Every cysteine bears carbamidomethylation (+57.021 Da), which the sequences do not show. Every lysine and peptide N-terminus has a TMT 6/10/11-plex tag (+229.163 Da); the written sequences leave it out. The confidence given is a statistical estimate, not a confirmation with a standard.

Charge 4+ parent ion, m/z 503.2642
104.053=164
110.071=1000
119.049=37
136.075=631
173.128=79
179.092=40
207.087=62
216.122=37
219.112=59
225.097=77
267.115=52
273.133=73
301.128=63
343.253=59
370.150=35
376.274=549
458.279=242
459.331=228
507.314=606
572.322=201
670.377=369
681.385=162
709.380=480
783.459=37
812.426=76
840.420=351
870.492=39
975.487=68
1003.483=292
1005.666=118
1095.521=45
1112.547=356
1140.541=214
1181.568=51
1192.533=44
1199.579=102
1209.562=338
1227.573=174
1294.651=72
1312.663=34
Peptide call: IDNHMYHSLYMK
Confidence in the match: 0.99
Cleavages seen: 11 of 11 | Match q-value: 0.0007 | Protein's organism: Nematostella vectensis
Matched peaks: 104.053 = immonium M, 110.071 = immonium H, 136.075 = immonium Y, 207.087 = int(HS-H2O), 225.097 = int(HS), 273.133 = int(YH-CO), 301.128 = int(YH), 343.253 = b1, 376.274 = y1, 458.279 = b2, 507.314 = y2, 572.322 = b3, 670.377 = y3, 681.385 = a4, 709.380 = b4, 783.459 = y4, 812.426 = a5, 840.420 = b5, 870.492 = y5, 975.487 = a6, 1003.483 = b6, 1112.547 = a7, 1140.541 = b7, 1199.579 = a8, 1209.562 = b8-H2O, 1227.573 = b8

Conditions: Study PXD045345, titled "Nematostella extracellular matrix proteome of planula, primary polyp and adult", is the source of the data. The sample is from Nematostella vectensis. Conditions of this sample: material: decellularized mesoglea (extracellular matrix). Protein digestion was performed with trypsin. Acquisition instrument: Q Exactive.